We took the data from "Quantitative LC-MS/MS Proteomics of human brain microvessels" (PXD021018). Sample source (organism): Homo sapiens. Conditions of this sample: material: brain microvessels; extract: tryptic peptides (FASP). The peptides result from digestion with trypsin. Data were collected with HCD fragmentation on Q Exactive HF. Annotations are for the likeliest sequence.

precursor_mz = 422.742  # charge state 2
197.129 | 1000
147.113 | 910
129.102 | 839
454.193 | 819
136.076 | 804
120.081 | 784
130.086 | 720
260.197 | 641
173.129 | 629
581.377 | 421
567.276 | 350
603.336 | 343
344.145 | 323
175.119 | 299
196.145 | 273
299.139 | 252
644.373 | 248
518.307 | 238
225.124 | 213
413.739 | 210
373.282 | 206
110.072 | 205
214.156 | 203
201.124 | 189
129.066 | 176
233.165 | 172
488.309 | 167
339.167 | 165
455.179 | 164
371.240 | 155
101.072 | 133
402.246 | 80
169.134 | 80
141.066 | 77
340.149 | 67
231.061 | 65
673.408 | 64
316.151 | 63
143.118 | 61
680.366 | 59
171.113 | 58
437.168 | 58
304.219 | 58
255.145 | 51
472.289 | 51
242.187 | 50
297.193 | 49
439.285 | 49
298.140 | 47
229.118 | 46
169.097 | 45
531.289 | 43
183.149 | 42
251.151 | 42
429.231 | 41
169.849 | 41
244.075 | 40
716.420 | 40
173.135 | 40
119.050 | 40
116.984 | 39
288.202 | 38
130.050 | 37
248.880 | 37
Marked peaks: y(1) at 147.113, y(2) at 260.197, y(3) at 373.282, y(4) at 488.309, y(5) at 603.336, y(6) at 716.420, y(1)-H2O at 129.102, y(1)-NH3 at 130.086, y(2)-H2O at 242.187, b(2)-NH3 at 225.124, b(3)-H2O at 339.167, b(3)-NH3 at 340.149, b(4)-H2O at 454.193, b(4)-NH3 at 455.179, b(5)-H2O at 567.276, b(6)-H2O at 680.366, a(1) at 101.072, a(2) at 214.156, precursor-H2O++ at 413.739, int LDD at 344.145
Hits:
  QLDDILK | 99%
Calculated mass: 843.4702 Da
Backbone bonds with an ion: 6 of 6
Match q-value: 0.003
From protein: Sodium/potassium-transporting ATPase subunit alpha-1 (ATP1A1, P05023)
Neutral mass: 843.469 Da